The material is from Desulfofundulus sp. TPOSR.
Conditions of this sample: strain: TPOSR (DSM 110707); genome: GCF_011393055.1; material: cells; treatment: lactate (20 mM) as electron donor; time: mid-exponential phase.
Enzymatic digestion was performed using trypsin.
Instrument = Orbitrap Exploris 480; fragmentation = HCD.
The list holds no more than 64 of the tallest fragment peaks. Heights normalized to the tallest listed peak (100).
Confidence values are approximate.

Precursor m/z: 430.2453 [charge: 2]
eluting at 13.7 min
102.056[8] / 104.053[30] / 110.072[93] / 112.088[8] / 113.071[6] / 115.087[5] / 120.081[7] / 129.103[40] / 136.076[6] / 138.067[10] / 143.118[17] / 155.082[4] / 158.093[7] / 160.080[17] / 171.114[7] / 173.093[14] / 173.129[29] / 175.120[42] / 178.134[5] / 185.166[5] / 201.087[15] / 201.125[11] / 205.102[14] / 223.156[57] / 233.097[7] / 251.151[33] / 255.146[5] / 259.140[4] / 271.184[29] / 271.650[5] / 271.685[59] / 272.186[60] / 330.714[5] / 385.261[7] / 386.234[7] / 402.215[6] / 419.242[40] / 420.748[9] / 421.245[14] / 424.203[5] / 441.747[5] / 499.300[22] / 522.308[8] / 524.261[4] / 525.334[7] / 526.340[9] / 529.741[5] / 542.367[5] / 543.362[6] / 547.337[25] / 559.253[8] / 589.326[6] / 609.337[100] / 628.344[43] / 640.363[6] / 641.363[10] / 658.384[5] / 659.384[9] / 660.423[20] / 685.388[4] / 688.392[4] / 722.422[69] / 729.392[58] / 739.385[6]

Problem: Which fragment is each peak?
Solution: 175.120 = y1, 522.308 = y4, 609.337 = y5, 722.422 = y6, 251.151 = b2, 158.093 = y1-NH3, 223.156 = a2, 110.072 = H immonium, 112.088 = R-NH3 immonium, 136.076 = Y immonium

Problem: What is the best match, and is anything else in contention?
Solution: HLSYLAR
Chance of being right: 90%
Competing matches: none

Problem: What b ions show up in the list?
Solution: b2.

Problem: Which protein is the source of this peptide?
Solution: Precorrin-6Y C5,15-methyltransferase (Decarboxylating) (SAMN02745219_00955, A0A1M6DL28, Desulfofundulus thermosubterraneus), residues 37 to 43.

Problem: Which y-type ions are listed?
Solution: y1, y4, y5 and y6.

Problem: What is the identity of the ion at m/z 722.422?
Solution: The ion at m/z 722.422 is y6, corresponding to the last 6 residues (LSYLAR), charge 1+.